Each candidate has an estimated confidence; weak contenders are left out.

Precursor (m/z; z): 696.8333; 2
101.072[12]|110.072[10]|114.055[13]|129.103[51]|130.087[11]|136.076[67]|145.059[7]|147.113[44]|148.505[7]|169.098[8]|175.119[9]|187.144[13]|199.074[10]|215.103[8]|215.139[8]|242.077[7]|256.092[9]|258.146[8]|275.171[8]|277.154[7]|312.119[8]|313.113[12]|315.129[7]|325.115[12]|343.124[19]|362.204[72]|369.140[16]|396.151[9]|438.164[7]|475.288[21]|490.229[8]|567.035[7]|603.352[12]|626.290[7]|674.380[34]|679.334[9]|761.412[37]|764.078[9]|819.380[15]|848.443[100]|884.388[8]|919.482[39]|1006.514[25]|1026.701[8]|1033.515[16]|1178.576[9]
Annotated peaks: 147.113: y1; 275.171: y2; 362.204: y3; 475.288: y4; 258.146: b2; 129.103: y1-H2O; 130.087: y1-NH3; 101.072: Q immonium
Possible identities:
* KEESNGEGSLSQK, 90%
Modifications: none
Molecular formula: C55H93N17O25
Calculated mass: 1391.6529 Da
Mass error: -0.6 ppm
Bonds covered: 5 of 12

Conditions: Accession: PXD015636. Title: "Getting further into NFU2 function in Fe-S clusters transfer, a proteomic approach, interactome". The sample is from Arabidopsis thaliana. Conditions of this sample: material: aerial tissues of seedlings; time: 2 weeks old; extract: anti-GFP co-immunoprecipitation after formaldehyde crosslinking. Protease used: trypsin. Spectra were acquired on Q Exactive. Fragment peaks have been charge-reduced to 1+ wherever their charge could be determined.